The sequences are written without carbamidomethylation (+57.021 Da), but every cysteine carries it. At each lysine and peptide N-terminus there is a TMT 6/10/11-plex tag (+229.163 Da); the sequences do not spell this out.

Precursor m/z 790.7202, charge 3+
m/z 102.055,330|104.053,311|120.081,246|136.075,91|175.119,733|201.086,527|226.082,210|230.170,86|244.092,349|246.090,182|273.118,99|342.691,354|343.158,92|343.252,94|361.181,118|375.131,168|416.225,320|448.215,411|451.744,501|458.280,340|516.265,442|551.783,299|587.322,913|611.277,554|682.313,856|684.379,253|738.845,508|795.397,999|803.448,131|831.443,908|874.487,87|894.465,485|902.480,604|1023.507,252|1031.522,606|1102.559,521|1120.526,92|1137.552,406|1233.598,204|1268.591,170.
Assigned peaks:
* 795.397 = y7
* 587.322 = b3
* 831.443 = b5
* 682.313 = y6
* 175.119 = y1
* 1031.522 = b7
* 902.480 = b6
* 611.277 = y5
* 201.086 = AE internal
* 1102.559 = b8
* 894.465 = y8
* 448.215 = y4
* 1137.552 = y10
* 244.092 = NE internal
* 458.280 = b2
* 102.055 = imm(E)
* 104.053 = imm(M)
* 684.379 = b4
* 1023.507 = y9
* 120.081 = imm(F)
* 226.082 = NE-H2O internal
* 1233.598 = b9
* 246.090 = MN internal
* 1268.591 = y11
* 375.131 = MNE internal
* 803.448 = a5
* 361.181 = y3
* 273.118 = y2-NH3
* 343.252 = b1
* 343.158 = NEV internal
* 1120.526 = y10-NH3
* 136.075 = imm(Y)
* 874.487 = a6
* 230.170 = whole tag
Candidates, best first:
#1 IDEPFAEAMNEVLAYSADR (99%)
Modifications: only the fixed ones; Mass error: -1.0 ppm; Intensity explained: 84%; Observed mass: 2369.139 Da

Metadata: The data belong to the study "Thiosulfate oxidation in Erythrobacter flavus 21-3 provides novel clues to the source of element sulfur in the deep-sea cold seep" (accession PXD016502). Biological source: Qipengyuania flava. Cleavage enzyme: trypsin. Run on Q Exactive Plus, fragmented with HCD.